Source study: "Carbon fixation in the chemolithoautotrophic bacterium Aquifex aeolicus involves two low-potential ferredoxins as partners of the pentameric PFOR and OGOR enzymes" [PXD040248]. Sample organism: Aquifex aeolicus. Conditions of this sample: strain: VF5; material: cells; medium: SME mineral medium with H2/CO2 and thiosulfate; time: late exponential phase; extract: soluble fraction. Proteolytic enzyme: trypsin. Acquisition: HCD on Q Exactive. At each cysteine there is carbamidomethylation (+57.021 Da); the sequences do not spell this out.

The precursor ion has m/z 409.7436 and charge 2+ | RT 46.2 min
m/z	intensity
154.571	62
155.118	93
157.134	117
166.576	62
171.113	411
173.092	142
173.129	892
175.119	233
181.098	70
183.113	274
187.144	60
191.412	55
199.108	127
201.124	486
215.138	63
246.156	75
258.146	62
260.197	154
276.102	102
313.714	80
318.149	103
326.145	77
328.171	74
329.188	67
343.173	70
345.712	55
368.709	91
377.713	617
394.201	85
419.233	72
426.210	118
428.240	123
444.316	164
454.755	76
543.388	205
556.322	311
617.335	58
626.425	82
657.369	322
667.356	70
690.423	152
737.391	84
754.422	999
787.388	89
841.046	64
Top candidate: GAM(ox)VAILK (prob. 0.90)
Modified residues: oxidation on M3
Chemical formula: C36H67N9O10S
Monoisotopic mass: 817.4732 Da
Mass error: -0.6 ppm
Intensity explained: 13%
Bonds covered: 4 of 7
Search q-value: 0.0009
Order not fixed by the main ion series: G1-A2, A5-I6, L7-K8
Fragment annotation: 260.197 is y2, 444.316 is y4, 543.388 is y5, 690.423 is y6, 345.712 is y6^2, 276.102 is b3, 626.425 is y6-CH4SO, 313.714 is y6-CH4SO^2